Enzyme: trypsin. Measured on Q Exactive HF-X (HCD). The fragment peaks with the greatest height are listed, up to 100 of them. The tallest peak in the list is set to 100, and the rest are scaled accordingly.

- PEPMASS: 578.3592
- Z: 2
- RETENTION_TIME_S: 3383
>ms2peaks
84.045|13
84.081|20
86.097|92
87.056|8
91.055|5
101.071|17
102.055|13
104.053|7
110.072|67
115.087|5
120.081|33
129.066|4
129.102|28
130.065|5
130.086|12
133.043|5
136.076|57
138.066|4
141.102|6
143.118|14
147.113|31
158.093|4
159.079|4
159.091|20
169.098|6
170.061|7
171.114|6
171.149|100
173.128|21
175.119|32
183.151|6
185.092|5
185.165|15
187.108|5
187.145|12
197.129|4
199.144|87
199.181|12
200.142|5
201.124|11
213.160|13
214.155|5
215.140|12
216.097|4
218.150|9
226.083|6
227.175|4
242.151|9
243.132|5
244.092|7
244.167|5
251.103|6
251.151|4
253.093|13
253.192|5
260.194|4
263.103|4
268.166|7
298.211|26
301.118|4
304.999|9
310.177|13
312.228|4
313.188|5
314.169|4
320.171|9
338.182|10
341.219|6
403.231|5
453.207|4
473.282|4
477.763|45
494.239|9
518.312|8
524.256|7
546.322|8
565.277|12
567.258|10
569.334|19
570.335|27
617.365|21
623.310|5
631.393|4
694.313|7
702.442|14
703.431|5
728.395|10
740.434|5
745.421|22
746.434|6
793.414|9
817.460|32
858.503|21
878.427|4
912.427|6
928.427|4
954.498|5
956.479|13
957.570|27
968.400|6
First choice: VVVLQATNLAK (prob. 0.99)
Modifications: none; Intensity explained: 41%; Backbone bonds with an ion: 7 of 10; Neutral mass: 1154.704 Da
Ion assignments:
84.05	immonium Q-NH3
84.08	immonium K-NH3
86.10	immonium L/I
87.06	immonium N
101.07	immonium Q
129.10	y(1)-H2O
130.09	y(1)-NH3
147.11	y(1)
171.15	a(2)
199.14	b(2)
201.12	y(2)-NH3
218.15	y(2)
298.21	b(3)
312.23	int. VVL
313.19	int. LQA
341.22	int. VLQ
546.32	y(5)
617.37	y(6)
728.40	y(7)-NH3
745.42	y(7)
858.50	y(8)
957.57	y(9)